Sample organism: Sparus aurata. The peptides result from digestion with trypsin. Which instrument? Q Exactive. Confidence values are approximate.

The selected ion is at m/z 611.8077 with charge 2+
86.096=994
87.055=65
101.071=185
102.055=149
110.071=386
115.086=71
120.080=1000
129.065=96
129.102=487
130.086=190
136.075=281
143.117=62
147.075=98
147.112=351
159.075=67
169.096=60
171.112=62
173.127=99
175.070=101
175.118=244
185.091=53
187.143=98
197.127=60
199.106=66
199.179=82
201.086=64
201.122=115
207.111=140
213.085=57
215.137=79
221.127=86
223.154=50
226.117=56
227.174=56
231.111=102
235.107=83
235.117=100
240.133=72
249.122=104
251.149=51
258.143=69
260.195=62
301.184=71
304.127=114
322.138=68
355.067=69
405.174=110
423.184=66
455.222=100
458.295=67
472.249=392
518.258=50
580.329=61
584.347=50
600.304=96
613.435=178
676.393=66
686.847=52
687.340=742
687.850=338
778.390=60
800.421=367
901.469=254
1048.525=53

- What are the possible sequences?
    SSFTLSQPAER [firm, 99%]

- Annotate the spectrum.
  86.096 [immonium L/I], 101.071 [immonium Q], 102.055 [immonium E], 120.080 [immonium F], 147.075 [a2], 169.096 [int PA], 173.127 [int LS-CO], 175.070 [b2], 175.118 [y1], 187.143 [int TL-CO], 197.127 [int TL-H2O], 201.086 [int AE], 201.122 [int LS], 207.111 [int SF-CO], 215.137 [int TL], 221.127 [int FT-CO], 226.117 [int QP], 231.111 [int FT-H2O], 235.107 [int SF], 249.122 [int FT], 304.127 [b3-H2O], 322.138 [b3], 405.174 [b4-H2O], 423.184 [b4], 455.222 [y4-NH3], 472.249 [y4], 518.258 [b5-H2O], 600.304 [y5], 687.340 [y6], 800.421 [y7], 901.469 [y8]

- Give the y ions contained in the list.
  y1, y4, y5, y6, y7 and y8.

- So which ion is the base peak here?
  Assignment for m/z 120.080: immonium F, i.e. the immonium ion of phenylalanine.

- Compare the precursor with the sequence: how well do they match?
  The error is +1.5 ppm relative to the theoretical m/z of 611.8068.

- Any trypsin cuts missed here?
  None were missed.